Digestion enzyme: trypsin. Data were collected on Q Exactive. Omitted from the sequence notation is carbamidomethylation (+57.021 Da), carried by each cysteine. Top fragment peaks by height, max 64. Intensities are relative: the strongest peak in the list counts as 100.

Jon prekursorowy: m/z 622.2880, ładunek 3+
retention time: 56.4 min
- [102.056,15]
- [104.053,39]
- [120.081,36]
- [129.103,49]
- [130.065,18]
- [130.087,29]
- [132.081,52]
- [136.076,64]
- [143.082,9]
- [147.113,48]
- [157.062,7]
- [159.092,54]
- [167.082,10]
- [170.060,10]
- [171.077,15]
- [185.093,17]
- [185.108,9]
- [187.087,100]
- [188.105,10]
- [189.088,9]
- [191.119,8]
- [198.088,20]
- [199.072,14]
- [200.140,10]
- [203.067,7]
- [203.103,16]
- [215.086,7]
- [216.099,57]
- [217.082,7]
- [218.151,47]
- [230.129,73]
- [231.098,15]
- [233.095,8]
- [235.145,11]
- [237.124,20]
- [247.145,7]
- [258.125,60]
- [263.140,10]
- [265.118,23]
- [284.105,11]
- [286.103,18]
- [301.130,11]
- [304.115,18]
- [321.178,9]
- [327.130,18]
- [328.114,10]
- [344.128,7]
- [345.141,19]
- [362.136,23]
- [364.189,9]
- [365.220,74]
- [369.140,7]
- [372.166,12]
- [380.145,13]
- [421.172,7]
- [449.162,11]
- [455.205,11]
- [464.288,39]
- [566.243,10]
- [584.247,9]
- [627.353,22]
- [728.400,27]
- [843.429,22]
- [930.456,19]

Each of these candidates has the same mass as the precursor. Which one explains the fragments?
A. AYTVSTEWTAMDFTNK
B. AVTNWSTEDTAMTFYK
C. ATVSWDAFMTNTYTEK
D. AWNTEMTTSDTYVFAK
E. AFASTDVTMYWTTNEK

AWNTEMTTSDTYVFAK (D). b and y ions matched to peaks: 1 for A, 1 for B, 1 for C, 10 for D and 1 for E.

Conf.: 0.99
Ions assigned: E immonium 102.056 | M immonium 104.053 | F immonium 120.081 | y1-H2O 129.103 | y1-NH3 130.087 | Y immonium 136.076 | y1 147.113 | W immonium 159.092 | int. TS-H2O 171.077 | int. TT-H2O 185.093 | int. NT-CO 188.105 | int. TS 189.088 | int. NT-H2O 198.088 | int. DT-H2O 199.072 | y2-H2O 200.140 | int. SD 203.067 | int. TT 203.103 | int. MT-H2O 215.086 | int. NT 216.099 | int. DT 217.082 | y2 218.151 | a2 230.129 | int. TE 231.098 | int. MT 233.095 | int. YV-CO 235.145 | int. TY-CO 237.124 | int. VF 247.145 | b2 258.125 | int. YV 263.140 | int. TY 265.118 | int. TSD-H2O 286.103 | int. WN 301.130 | int. TSD 304.115 | int. NTE-H2O 327.130 | int. NTE 345.141 | int. DTY-H2O 362.136 | int. TYV 364.189 | y3 365.220 | b3 372.166 | int. DTY 380.145 | b4-H2O 455.205 | y4 464.288 | b5-H2O 584.247 | y5 627.353 | y6 728.400 | y7 843.429 | y8 930.456